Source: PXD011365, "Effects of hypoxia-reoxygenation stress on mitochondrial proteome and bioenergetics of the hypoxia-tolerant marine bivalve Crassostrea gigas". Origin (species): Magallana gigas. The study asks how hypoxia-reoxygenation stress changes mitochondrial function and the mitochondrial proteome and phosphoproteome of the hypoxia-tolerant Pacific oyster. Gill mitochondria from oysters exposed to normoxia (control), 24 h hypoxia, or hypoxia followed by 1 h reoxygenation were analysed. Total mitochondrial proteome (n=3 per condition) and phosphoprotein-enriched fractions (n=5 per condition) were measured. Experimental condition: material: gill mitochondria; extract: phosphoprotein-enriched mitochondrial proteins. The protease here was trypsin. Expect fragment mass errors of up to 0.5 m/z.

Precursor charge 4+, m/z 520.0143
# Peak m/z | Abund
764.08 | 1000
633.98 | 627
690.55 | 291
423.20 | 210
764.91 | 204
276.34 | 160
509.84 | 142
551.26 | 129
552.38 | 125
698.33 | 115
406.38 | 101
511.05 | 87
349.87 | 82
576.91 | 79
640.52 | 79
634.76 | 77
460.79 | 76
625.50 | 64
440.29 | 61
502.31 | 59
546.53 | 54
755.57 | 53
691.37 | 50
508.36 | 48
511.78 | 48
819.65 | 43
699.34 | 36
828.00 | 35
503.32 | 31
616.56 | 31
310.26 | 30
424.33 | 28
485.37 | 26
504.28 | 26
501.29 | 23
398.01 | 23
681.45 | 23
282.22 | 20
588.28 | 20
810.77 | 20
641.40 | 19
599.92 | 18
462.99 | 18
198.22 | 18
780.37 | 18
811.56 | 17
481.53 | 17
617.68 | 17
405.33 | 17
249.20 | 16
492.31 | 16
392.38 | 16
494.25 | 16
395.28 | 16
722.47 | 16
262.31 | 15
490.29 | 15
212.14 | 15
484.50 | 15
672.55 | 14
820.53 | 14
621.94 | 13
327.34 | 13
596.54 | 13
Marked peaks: y9^2 at 576.91, y10^2 +N at 633.98, y11^2 +L at 690.55, y12^2 +F at 764.08, y12^3 at 509.84, y13^2 +Q at 828.00, b4 at 423.20, b5 +Q at 551.26, b5^2 at 276.34, b6 +F at 698.33, b6^2 at 349.87, b7^2 +L at 406.38, a3 at 282.22, b4+i at 424.33, b6+i at 699.34
Peptide candidates:
#1 HTAIQFLNDLENDQKYK (99%)
Matched intensity: 63% | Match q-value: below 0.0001 | Residues whose order the peaks leave open: H1-I4, D9-K17